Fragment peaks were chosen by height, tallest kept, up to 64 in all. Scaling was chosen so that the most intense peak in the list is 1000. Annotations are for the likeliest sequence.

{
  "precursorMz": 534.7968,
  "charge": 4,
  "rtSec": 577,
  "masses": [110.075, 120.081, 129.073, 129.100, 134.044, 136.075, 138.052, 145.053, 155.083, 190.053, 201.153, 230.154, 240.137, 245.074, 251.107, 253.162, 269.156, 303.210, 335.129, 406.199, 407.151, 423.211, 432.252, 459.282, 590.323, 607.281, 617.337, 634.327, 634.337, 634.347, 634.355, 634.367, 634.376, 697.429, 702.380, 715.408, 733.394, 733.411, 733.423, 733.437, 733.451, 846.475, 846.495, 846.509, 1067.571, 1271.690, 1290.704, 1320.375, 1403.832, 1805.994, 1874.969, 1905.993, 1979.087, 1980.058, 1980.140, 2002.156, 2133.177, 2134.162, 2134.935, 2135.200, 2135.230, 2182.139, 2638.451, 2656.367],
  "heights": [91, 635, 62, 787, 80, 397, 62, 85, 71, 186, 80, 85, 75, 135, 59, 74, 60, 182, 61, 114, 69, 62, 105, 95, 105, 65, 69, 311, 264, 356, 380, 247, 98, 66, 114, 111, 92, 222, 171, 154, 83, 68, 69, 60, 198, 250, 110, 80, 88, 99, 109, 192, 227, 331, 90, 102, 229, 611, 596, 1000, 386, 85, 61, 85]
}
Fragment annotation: 230.154: b(2), 303.210: y(2), 432.252: b(4), 617.337: y(5)-NH3, 634.355: y(5), 702.380: b(12)^2, 715.408: y(6)-H2O, 733.423: y(6), 846.509: y(7), 1290.704: b(11), 1805.994: y(15)
Suggested sequence: TKTTIRLM[Oxidation]NSQLVTTEKR
P(correct): 90%
Modified residues: oxidation on M8
Chemical formula: C89H162N28O30S
Monoisotopic mass: 2135.1732 Da
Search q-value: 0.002
Measured neutral mass: 2135.158 Da
Order not shown by the fragments: T1-K2, I5-Q11, T14-E16, K17-R18

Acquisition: In terms of species, the sample is from Homo sapiens. Sample conditions: run type: fraction series; strain: IHW09004; material: HLA-homozygous B lymphoblastoid cells; medium: RPMI with 15% fetal bovine serum and sodium pyruvate; extract: HLA-DQ-bound peptides (SPVL3 antibody affinity eluate); fraction: RP-HPLC fraction 19. The spectra come from peptides that were not subjected to protease digestion. The instrument was TripleTOF 5600.